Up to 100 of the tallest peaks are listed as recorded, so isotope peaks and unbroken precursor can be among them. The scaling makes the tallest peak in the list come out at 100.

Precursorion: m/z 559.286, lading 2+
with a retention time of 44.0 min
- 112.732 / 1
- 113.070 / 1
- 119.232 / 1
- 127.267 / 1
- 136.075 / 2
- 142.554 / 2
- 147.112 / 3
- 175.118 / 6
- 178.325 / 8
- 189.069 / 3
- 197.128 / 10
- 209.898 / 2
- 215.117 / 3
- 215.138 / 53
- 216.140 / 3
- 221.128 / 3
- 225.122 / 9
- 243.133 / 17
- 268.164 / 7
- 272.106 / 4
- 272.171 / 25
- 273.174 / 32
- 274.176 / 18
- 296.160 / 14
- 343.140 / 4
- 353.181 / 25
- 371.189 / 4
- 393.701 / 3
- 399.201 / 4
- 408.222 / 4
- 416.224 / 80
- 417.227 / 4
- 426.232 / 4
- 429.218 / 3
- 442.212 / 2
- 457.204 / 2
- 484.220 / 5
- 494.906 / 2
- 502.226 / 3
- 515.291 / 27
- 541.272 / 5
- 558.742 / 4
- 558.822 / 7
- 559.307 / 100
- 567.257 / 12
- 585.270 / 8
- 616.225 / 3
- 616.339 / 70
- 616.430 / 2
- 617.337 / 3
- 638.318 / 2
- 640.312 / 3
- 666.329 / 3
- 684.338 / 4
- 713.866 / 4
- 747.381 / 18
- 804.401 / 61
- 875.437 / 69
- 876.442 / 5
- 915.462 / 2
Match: ELAGMTVPSGR
Reliability: 99%
Lower-ranked matches: n/a
Modified residues: none | Formula: C46H80N14O16S | Theoretical neutral mass: 1116.5597 Da | Precursor neutral mass: 1116.557 Da
Matched peaks:
416.224	y(4)
616.339	y(6)
875.437	y(9)
804.401	y(8)
215.138	a(2)
515.291	y(5)
353.181	b(4)-H2O
747.381	y(7)
243.133	b(2)
296.160	b(3)-H2O
197.128	VP internal
225.122	b(2)-H2O
585.270	b(6)-H2O
175.118	y(1)
876.442	y(9) isotope
484.220	b(5)-H2O
399.201	y(4)-NH3
371.189	b(4)
417.227	y(4) isotope
684.338	b(7)-H2O
617.337	y(6) isotope
502.226	b(5)
189.069	GM internal
393.701	y(8)-H2O++
429.218	y(9)-H2O++
216.140	a(2) isotope

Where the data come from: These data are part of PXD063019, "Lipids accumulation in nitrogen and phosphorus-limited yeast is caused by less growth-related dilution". Species in the dataset: Yarrowia lipolytica and Rhodotorula toruloides. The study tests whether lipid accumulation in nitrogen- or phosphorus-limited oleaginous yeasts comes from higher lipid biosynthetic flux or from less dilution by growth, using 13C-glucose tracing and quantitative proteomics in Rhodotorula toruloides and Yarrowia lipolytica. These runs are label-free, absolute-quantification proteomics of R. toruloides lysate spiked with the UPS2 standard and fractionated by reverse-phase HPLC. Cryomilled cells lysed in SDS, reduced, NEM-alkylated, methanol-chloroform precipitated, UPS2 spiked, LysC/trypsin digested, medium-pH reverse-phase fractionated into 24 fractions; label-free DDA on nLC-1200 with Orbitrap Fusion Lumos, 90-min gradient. Proteolysis: trypsin. Fragmentation technique: HCD.